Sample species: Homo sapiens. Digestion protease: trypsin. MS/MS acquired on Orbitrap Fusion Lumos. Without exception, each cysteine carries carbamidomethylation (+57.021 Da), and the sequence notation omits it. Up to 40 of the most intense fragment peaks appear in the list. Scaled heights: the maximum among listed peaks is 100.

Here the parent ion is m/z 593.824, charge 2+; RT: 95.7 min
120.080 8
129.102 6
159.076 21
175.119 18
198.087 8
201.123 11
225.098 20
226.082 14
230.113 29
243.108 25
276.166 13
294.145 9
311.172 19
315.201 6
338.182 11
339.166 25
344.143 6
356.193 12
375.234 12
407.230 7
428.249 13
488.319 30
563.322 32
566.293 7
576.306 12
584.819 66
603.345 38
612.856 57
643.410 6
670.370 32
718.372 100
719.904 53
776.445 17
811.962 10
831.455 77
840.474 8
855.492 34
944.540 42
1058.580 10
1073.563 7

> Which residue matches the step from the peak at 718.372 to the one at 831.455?
Taking the difference yields 113.083, in agreement with leucine or isoleucine (L/I), residue mass 113.084.

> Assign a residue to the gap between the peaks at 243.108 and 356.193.
They sit 113.085 apart, and that matches leucine or isoleucine (L/I) (residue mass 113.084).

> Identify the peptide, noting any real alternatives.
QNLLDDLVTR
Estimated probability: 99%
Not ruled out: none in contention

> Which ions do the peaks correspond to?
175.119 is y(1), 276.166 is y(2), 375.234 is y(3), 488.319 is y(4), 603.345 is y(5), 718.372 is y(6), 831.455 is y(7), 944.540 is y(8), 1058.580 is y(9), 243.108 is b(2), 356.193 is b(3), 407.230 is y(7)-H2O^2+, 225.098 is b(2)-H2O, 226.082 is b(2)-NH3, 338.182 is b(3)-H2O, 339.166 is b(3)-NH3, 566.293 is b(5)-H2O, 584.819 is precursor-H2O^2+, 201.123 is int VT, 344.143 is int LDD

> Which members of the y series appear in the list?
y1, y2, y3, y4, y5, y6, y7, y8 and y9.

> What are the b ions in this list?
b2 and b3.

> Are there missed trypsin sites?
It has none.

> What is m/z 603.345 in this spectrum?
That's y(5) at m/z 603.345, in other words the last 5 residues (DLVTR), charge 1+.